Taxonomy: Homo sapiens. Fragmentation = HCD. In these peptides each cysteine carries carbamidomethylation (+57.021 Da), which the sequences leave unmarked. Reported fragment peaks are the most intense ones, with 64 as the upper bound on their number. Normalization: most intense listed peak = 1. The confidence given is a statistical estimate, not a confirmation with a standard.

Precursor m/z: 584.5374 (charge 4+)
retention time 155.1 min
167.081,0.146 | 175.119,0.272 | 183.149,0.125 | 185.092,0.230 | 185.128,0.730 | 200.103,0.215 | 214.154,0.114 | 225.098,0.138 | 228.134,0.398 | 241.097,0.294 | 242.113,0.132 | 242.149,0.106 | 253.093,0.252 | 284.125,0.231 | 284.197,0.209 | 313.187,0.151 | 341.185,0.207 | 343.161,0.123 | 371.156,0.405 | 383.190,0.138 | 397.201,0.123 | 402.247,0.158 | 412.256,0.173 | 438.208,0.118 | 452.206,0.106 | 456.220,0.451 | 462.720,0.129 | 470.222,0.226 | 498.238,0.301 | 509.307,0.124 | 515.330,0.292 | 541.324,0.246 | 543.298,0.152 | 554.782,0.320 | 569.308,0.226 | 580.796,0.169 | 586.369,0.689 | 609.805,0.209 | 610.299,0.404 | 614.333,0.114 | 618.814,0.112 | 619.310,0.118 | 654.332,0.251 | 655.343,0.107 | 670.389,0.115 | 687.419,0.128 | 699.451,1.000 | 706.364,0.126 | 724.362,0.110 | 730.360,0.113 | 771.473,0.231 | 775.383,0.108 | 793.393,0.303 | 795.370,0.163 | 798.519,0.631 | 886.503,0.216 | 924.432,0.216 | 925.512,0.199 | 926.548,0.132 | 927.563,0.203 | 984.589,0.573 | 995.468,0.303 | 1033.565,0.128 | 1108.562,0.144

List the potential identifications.
ALVQMADGNQAQLAMSHLN(+0.98)GHK - confident, 99%

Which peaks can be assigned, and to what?
185.128 = b2 | 284.197 = b3 | 313.187 = internal-AQL | 397.201 = y7++ | 412.256 = b4 | 438.208 = y4-H2O | 456.220 = y4 | 462.720 = y8++ | 498.238 = y9++ | 543.298 = b5 | 554.782 = y10++ | 569.308 = y5 | 609.805 = y11-H2O++ | 610.299 = y11-NH3++ | 614.333 = b6 | 618.814 = y11++ | 619.310 = y11++ iso1 | 654.332 = y12++ | 706.364 = y6 | 775.383 = y14++ | 793.393 = y7 | 795.370 = y15-NH3++ | 924.432 = y8 | 995.468 = y9 | 1108.562 = y10

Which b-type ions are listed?
b2, b3, b4, b5 and b6.